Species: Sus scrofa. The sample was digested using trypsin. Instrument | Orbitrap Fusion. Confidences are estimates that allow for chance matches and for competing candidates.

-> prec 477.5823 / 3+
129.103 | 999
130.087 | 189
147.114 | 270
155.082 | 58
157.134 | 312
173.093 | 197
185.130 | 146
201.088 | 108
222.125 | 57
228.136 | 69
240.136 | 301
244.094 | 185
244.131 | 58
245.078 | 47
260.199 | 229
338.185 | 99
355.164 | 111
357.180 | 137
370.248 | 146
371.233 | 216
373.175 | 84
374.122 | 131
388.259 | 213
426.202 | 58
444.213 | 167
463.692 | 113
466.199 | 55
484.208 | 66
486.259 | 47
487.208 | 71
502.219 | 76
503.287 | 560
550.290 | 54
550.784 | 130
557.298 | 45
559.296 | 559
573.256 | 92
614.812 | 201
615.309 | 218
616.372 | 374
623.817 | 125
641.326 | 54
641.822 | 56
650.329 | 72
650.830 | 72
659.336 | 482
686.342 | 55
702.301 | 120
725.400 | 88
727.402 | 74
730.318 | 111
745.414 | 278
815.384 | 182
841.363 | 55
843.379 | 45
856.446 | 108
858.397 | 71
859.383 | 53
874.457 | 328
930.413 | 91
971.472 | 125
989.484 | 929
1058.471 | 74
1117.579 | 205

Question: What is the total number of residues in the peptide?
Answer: Its length is 12 residues.

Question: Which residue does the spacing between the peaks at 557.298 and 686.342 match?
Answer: That is a gap of 129.044, so it matches glutamate (E) (residue mass 129.043).

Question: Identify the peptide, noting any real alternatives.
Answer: IAEKDEEIDQLK
Posterior probability: 0.99

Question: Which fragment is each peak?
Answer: {"147.114": "y1", "260.199": "y2", "388.259": "y3", "503.287": "y4", "616.372": "y5", "745.414": "y6", "874.457": "y7", "989.484": "y8", "1117.579": "y9", "559.296": "y9^2+", "623.817": "y10^2+", "659.336": "y11^2+", "185.130": "b2", "557.298": "b5", "686.342": "b6", "815.384": "b7", "129.103": "y1-H2O", "130.087": "y1-NH3", "370.248": "y3-H2O", "371.233": "y3-NH3", "486.259": "y4-NH3", "727.402": "y6-H2O", "856.446": "y7-H2O", "971.472": "y8-H2O", "550.290": "y9-H2O^2+", "550.784": "y9-NH3^2+", "614.812": "y10-H2O^2+", "615.309": "y10-NH3^2+", "650.329": "y11-H2O^2+", "157.134": "a2", "173.093": "AE-CO internal", "201.088": "AE internal", "244.094": "DQ internal", "244.131": "KD internal", "245.078": "DE internal", "355.164": "EKD-H2O internal", "357.180": "IDQ internal", "373.175": "EKD internal", "374.122": "DEE internal", "444.213": "AEKD internal", "487.208": "DEEI internal", "502.219": "EKDE internal", "650.830": "y11-H2O^2+ iso1"}

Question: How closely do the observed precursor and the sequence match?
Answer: Against the calculated m/z of 477.5840, the error is -3.5 ppm.